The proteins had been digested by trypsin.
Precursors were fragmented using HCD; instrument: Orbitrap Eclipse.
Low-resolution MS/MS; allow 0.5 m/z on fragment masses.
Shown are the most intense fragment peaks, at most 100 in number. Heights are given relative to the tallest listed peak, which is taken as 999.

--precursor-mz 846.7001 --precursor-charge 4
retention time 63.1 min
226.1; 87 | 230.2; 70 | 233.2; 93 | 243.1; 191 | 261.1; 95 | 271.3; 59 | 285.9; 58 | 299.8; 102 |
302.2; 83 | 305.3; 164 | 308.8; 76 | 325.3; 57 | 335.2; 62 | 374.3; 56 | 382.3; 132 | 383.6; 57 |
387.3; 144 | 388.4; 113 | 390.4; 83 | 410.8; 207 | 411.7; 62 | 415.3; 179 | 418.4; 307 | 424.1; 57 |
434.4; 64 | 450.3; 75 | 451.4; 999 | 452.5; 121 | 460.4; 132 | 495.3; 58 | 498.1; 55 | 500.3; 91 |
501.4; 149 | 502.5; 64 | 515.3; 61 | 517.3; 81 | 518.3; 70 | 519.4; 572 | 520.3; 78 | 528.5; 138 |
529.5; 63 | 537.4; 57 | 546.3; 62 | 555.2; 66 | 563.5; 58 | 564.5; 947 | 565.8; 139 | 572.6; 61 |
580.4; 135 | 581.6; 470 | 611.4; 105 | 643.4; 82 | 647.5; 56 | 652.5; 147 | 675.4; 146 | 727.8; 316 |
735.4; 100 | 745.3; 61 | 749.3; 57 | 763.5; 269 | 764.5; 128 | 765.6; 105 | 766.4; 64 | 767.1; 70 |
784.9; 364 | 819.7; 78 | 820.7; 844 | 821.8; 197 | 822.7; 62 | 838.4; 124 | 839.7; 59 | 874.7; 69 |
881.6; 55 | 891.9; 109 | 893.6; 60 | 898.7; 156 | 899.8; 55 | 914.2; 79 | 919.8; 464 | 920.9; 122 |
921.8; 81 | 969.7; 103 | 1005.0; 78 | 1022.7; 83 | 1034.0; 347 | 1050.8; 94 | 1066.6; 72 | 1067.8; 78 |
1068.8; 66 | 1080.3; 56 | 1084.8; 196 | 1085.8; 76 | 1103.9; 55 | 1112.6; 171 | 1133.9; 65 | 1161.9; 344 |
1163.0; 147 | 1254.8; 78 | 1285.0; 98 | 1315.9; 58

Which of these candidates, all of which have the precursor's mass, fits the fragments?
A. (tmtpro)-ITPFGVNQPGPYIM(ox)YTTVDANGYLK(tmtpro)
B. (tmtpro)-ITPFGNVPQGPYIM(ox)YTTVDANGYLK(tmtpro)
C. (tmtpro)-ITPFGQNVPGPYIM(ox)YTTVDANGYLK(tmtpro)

A

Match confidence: 0.99
Assigned peaks: 390.4: a_1 | 418.4: b_1 | 451.4: y_1 | 452.5: y_1 13C | 519.4: b_2 | 520.3: b_2 13C | 564.5: y_2 | 581.6: b_8++ | 643.4: y_9++ | 727.8: y_3 | 763.5: b_4 | 764.5: b_4 13C | 784.9: y_4 | 820.7: b_5 | 821.8: b_5 13C | 881.6: y_5-NH3 | 898.7: y_5 | 899.8: y_5 13C | 919.8: b_6 | 920.9: b_6 13C | 969.7: y_6 | 1034.0: b_7 | 1050.8: b_16++ | 1067.8: y_7-NH3 | 1068.8: y_7-NH3 13C | 1084.8: y_7 | 1085.8: y_7 13C | 1112.6: y_17++ | 1161.9: b_8 | 1163.0: b_8 13C | 1285.0: y_9 | 1315.9: b_10